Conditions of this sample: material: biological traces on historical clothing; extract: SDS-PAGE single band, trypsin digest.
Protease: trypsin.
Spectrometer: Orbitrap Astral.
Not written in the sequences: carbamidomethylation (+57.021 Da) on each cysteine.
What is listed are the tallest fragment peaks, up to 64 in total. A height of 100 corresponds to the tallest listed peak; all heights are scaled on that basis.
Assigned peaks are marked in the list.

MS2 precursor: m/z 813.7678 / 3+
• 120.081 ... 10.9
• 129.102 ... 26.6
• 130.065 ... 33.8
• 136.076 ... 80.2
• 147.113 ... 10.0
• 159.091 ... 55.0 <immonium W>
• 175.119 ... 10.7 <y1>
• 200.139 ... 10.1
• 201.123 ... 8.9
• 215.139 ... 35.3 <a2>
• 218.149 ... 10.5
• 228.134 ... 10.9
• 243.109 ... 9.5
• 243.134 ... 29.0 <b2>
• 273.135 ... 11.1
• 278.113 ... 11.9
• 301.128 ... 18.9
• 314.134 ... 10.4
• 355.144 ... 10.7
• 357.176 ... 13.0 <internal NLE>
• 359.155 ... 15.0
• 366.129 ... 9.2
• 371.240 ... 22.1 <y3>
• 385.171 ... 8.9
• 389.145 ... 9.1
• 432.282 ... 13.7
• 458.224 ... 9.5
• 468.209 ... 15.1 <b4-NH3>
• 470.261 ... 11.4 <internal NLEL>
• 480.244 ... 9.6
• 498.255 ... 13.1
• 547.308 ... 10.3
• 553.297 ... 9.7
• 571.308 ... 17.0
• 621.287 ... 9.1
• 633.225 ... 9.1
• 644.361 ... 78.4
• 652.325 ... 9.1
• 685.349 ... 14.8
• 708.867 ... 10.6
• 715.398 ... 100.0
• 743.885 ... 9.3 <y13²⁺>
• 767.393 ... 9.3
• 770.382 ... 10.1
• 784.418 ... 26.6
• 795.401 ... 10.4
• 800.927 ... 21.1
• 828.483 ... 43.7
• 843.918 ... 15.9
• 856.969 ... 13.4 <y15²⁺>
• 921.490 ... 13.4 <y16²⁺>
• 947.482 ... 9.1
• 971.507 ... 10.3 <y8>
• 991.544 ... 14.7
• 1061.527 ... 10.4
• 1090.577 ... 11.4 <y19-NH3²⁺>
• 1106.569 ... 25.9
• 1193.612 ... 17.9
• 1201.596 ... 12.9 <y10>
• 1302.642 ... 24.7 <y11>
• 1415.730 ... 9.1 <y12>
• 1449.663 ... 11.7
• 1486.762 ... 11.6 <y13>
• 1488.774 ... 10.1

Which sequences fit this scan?
IEQNLELLAITETWDNGKPVR (prob. 99%)

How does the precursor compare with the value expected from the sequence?
Using the theoretical m/z of 813.7675, one obtains an error of +0.4 ppm.